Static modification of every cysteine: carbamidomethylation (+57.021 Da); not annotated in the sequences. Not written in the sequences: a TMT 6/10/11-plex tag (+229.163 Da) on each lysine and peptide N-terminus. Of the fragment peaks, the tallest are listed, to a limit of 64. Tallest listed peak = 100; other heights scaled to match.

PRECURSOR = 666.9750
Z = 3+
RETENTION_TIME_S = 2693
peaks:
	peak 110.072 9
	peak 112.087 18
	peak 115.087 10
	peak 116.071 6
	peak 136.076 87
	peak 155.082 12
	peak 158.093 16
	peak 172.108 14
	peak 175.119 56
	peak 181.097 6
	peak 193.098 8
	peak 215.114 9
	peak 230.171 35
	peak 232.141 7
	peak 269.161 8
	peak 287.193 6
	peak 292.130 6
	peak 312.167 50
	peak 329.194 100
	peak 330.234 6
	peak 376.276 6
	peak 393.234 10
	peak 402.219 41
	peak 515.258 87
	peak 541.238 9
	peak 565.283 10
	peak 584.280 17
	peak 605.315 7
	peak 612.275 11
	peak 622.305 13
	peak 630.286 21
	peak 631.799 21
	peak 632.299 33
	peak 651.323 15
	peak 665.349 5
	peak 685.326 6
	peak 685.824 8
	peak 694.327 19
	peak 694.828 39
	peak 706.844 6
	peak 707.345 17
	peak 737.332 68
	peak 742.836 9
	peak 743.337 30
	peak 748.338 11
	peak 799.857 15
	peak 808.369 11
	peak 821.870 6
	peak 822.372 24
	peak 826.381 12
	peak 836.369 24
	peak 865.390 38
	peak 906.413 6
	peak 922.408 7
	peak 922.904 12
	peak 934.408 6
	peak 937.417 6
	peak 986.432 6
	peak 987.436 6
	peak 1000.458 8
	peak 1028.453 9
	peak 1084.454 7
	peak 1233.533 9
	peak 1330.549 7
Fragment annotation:
| m/z | ion |
|---|---|
| 175.119 | y(1) +R |
| 232.141 | y(2) +G |
| 329.194 | y(3) +P |
| 515.258 | y(5) +GE |
| 630.286 | y(6) +D |
| 631.799 | y(12)^2 |
| 287.193 | b(1) +G |
| 402.219 | b(2) +D |
| 565.283 | b(3) +Y |
| 622.305 | b(4) +G |
| 737.332 | b(5) +D |
| 808.369 | b(6) +A |
| 865.390 | b(7) +G |
| 1028.453 | b(8) +Y |
| 685.326 | b(11)^2 +QGR |
| 742.836 | b(12)^2 +D |
| 158.093 | y(1)-NH3 |
| 215.114 | y(2)-NH3 |
| 312.167 | y(3)-NH3 |
| 612.275 | y(6)-H2O |
| 826.381 | y(8)-NH3 |
| 1000.458 | a(8) |
| 155.082 | int. PG |
| 292.130 | int. YQ |
| 112.087 | Imm-R-NH3 |
| 136.076 | Imm-Y |
| 230.171 | tag ion |
| 685.824 | b(11)^2 13C |
Assignment: GDYGDAGYQGRDGEPGR
Estimated probability: 99%
Mods: only the fixed ones
Monoisotopic mass: 1997.9030 Da
Precursor error: +0.1 ppm
Explained intensity: 64%
Observed mass: 1997.903 Da

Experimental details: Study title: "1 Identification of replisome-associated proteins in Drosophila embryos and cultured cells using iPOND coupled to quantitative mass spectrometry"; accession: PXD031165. The material is from Drosophila melanogaster. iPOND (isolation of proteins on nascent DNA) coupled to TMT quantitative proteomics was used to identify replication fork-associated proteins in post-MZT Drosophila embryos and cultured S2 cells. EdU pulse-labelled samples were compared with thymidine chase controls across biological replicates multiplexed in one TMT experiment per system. The sample: extract: iPOND streptavidin pull-down of EdU-labelled nascent chromatin; multiplexed conditions: EdU pulse and thymidine chase replicates. Proteins were digested with trypsin. The fragments were produced by HCD.